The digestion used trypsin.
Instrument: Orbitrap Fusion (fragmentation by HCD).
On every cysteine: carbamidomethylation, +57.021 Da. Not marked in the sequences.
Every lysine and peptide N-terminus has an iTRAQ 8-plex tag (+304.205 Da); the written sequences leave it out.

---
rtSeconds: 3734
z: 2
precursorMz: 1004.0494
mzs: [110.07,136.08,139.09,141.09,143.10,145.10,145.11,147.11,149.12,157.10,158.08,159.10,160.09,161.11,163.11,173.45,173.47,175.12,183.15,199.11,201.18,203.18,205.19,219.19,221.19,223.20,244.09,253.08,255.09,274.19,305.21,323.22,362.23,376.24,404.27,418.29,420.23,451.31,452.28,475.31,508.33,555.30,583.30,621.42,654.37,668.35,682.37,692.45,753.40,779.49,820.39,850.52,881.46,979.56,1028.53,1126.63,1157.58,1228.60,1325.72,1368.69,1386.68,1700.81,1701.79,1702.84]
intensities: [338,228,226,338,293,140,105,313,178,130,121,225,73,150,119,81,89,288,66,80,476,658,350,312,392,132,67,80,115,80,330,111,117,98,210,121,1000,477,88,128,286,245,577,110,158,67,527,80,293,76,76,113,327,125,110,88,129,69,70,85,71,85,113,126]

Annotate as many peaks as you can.
b1 at 420.23 | b2 at 583.30 | b3 at 682.37 | y1 at 451.31 | b5 at 881.46 | b4 at 753.40 | y2 at 508.33 | a2 at 555.30 | Y immonium at 136.08 | a3 at 654.37 | b7 at 1157.58 | y7 at 979.56 | y6 at 850.52 | y3 at 621.42 | b6 at 1028.53 | y8 at 1126.63 | b10-H2O at 1368.69 | y4 at 692.45 | y5 at 779.49 | b10 at 1386.68 | y10 at 1325.72 | b8 at 1228.60

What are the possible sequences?
DYVAQFEASALGK
Reliability: confident, 99%
Could also be: none found

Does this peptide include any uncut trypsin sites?
There are none.

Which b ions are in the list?
b1, b2, b3, b4, b5, b6, b7, b8 and b10.

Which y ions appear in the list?
y1, y2, y3, y4, y5, y6, y7, y8 and y10.